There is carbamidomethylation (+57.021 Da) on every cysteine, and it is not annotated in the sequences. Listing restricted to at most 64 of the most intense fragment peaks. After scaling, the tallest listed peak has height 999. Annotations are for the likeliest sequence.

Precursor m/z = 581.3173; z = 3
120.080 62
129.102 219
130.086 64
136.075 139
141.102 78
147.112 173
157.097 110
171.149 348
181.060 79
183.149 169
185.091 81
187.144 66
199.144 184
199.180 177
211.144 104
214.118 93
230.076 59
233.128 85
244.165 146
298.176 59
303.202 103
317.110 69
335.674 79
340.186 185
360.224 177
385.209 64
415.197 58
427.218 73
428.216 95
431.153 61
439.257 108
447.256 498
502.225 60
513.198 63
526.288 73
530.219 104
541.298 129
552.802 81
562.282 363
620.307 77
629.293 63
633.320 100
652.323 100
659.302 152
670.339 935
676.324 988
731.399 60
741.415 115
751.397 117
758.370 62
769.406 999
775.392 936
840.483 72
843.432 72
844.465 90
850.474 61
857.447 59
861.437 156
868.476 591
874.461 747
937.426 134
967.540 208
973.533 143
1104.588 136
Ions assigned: 129.10 y1-H2O; 130.09 y1-NH3; 147.11 y1; 157.10 internal GV; 171.15 internal VV-CO; 183.15 internal PL-CO; 185.09 internal SP; 199.14 internal VV; 211.14 internal PL; 214.12 internal VN; 230.08 internal ND; 298.18 internal SPL; 303.20 y3; 317.11 internal NDS; 335.67 b6++; 340.19 internal PLE; 360.22 y4; 385.21 b7++; 427.22 internal SPLE; 428.22 b4; 439.26 internal PLEV; 447.26 y5; 541.30 b5; 562.28 y6; 652.32 b6-H2O; 659.30 y7-NH3; 670.34 b6; 676.32 y7; 741.42 a7; 751.40 b7-H2O; 758.37 y8-NH3; 769.41 b7; 775.39 y8; 840.48 a8; 850.47 b8-H2O; 868.48 b8; 874.46 y9; 967.54 b9; 973.53 y10
Potential peptides:
* KDSPLEVVVVNDSGGVK (confidence 0.99)
Modified residues: none | Mass error: +2.5 ppm | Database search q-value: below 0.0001 | Stretches of unproven order: K1-P4, G15-V16

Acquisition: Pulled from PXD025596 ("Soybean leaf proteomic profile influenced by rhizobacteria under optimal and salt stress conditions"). Taxon: Glycine max. Experimental condition: material: leaf; setting: growth chamber, vermiculite; time: 28 days after planting. Enzyme used for proteolysis: trypsin. Run on Q Exactive HF.